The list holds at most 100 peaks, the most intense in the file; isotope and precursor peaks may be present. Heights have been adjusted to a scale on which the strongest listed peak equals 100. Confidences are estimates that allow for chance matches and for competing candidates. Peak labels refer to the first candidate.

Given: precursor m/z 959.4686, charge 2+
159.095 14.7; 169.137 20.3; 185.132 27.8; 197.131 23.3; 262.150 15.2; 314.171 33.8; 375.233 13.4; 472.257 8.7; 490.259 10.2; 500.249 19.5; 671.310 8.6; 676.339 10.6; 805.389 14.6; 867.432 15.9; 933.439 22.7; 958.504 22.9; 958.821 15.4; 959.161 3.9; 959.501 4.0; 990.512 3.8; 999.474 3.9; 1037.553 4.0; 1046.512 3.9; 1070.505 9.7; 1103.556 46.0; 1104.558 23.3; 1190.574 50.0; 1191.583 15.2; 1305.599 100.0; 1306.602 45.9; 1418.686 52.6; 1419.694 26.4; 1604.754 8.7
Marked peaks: 262.150 y2, 314.171 b3, 375.233 y3, 472.257 y4-H2O, 490.259 y4, 500.249 b4, 676.339 y5, 805.389 y6, 933.439 y7, 1046.512 y8, 1103.556 y9, 1104.558 y9 isotope, 1190.574 y10, 1191.583 y10 isotope, 1305.599 y11, 1306.602 y11 isotope, 1418.686 y12, 1419.694 y12 isotope, 1604.754 y13
Peptide matches:
- LAEWLDSGLQEWDISR, probability 0.99
PTMs: none
Bond coverage: 12 of 15
Source protein: Methionine--tRNA ligase (metG, Q88NV7)
Position in protein: 218-233
Residues whose order the peaks leave open: L1-E3, S15-R16

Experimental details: The biological source of the sample is Pseudomonas putida KT2440. Proteins were digested with trypsin. Acquisition instrument: LTQ Orbitrap XL.